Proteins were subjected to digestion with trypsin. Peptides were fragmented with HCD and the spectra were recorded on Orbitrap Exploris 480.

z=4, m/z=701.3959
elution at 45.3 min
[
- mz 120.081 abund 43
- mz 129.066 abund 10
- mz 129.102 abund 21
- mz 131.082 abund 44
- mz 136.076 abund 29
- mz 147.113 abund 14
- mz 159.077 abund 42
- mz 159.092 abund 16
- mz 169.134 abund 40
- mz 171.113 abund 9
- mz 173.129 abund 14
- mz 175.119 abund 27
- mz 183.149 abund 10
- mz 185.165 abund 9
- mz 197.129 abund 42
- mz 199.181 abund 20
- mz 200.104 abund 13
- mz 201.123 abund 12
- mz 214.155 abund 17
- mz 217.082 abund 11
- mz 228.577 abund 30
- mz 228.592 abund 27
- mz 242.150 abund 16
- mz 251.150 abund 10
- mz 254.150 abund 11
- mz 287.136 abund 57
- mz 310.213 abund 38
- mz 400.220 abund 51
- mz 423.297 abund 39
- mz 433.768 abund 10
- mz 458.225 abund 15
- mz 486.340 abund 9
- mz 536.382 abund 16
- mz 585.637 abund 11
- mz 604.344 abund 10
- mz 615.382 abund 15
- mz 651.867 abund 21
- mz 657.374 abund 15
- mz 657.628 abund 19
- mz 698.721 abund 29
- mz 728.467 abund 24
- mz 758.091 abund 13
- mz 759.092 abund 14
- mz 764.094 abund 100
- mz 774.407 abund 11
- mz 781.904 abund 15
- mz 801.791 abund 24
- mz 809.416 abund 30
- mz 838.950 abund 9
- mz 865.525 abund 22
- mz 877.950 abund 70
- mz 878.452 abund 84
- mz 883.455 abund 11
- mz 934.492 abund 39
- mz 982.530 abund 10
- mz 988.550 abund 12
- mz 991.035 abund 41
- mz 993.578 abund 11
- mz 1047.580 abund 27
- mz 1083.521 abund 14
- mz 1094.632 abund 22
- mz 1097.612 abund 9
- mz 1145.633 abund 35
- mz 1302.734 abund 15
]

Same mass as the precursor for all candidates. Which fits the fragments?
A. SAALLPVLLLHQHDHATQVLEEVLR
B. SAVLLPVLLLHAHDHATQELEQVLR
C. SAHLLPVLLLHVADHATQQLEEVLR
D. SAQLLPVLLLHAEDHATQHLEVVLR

D (SAQLLPVLLLHAEDHATQHLEVVLR).

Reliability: almost certain
Peak labels: 131.082: a2 | 159.077: b2 | 169.134: internal-PV-CO | 175.119: y1 | 197.129: internal-PV | 200.104: internal-AQ | 214.155: internal-QL-CO | 242.150: internal-QL | 251.150: internal-LH | 287.136: b3 | 310.213: internal-LPV | 400.220: b4 | 423.297: internal-LLPV | 486.340: y4 | 536.382: internal-PVLLL | 585.637: y15^3 | 615.382: y5 | 651.867: y11^2 | 698.721: y18^3 | 728.467: y6 | 764.094: y20^3 | 801.791: y21^3 | 809.416: y14^2 | 865.525: y7 | 877.950: y15^2 | 878.452: y15^2 iso1 | 934.492: y16^2 | 982.530: y17-NH3^2 | 991.035: y17^2 | 993.578: y8 | 1047.580: y18^2 | 1094.632: y9 | 1145.633: y20^2 | 1302.734: y11